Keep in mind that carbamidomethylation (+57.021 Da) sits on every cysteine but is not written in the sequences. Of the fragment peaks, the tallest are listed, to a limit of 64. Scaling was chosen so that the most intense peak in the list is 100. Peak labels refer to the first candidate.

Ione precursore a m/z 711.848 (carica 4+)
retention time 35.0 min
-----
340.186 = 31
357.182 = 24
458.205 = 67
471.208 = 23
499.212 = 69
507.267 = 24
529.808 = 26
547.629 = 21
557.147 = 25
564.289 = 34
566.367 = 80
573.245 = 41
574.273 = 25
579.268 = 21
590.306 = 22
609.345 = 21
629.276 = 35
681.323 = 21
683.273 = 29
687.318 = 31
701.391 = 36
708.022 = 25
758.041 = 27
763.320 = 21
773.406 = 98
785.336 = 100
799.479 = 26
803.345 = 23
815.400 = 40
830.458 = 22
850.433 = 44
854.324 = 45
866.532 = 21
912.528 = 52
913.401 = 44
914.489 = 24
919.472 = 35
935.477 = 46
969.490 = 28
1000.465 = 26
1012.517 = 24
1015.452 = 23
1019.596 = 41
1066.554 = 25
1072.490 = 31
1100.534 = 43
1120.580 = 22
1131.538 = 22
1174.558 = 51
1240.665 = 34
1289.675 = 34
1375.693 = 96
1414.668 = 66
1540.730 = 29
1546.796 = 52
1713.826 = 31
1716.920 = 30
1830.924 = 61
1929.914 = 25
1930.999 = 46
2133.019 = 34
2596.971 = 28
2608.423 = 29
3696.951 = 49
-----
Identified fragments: 499.212 b8-NH3^2+ | 573.245 b4 | 701.391 y6 | 758.041 y21^3+ | 773.406 y14^2+ | 785.336 b6 | 1012.517 y9 | 1072.490 b19^2+ | 1375.693 y12 | 1830.924 y17
Shortlist:
1. N[+0.9840]WRDPDQTDGLGLSYLSSHIANVER, uncertain
2. NWR[+0.9840]DPDQTDGLGLSYLSSHIANVER, outside chance
Localization is not certain.

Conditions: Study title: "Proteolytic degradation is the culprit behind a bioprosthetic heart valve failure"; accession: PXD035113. The specimen is from Homo sapiens. For digestion, trypsin was used. Mass spectrometer used: maXis.